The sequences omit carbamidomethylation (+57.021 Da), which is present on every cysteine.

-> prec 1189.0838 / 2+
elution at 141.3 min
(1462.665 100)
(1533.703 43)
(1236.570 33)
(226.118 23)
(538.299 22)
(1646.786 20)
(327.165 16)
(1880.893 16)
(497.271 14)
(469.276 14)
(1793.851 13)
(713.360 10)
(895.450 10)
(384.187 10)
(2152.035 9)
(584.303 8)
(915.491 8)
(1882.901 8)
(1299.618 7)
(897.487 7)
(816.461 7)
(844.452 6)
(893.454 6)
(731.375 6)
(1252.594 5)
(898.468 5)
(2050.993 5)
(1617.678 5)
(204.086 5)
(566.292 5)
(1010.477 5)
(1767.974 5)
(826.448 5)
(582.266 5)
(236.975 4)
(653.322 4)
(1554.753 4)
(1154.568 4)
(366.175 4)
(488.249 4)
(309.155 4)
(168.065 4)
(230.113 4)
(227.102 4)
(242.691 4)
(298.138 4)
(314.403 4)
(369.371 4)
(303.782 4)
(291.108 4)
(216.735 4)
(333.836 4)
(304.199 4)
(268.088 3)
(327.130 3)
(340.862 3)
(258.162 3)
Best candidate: PQTGLSFLAPEPEDLEDLYSR
ID confidence: 99%
Modified residues: none
Molecular formula: C106H161N25O37
Precursor mass error: +1.9 ppm
Share of listed intensity explained: 80%
Backbone bonds with an ion: 13 of 20
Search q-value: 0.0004
Protein: 26S proteasome regulatory subunit 6B (PSMC4, A0A671Y2M8)
Taxon: Sparus aurata
Interpreted peaks:
y12	1462.665
y13	1533.703
y10	1236.570
b2	226.118
y4	538.299
y14	1646.786
b3	327.165
y16	1880.893
b5	497.271
a5	469.276
y15	1793.851
b7-H2O	713.360
y7	895.450
b4	384.187
y19	2152.035
b6	584.303
b9	915.491
b9-H2O	897.487
a8	816.461
b8	844.452
b7	731.375
b9-NH3	898.468
y18	2050.993
b6-H2O	566.292
y8	1010.477
b8-H2O	826.448
y5	653.322
b4-H2O	366.175
b3-H2O	309.155
int. QT	230.113
int. PE	227.102
int. APE	298.138

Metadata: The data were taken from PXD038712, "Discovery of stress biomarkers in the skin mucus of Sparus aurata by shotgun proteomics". organism=Sparus aurata. The sample: material: skin mucus; treatment: hypoxia. Protein cleavage by trypsin. The peptides were measured on Q Exactive.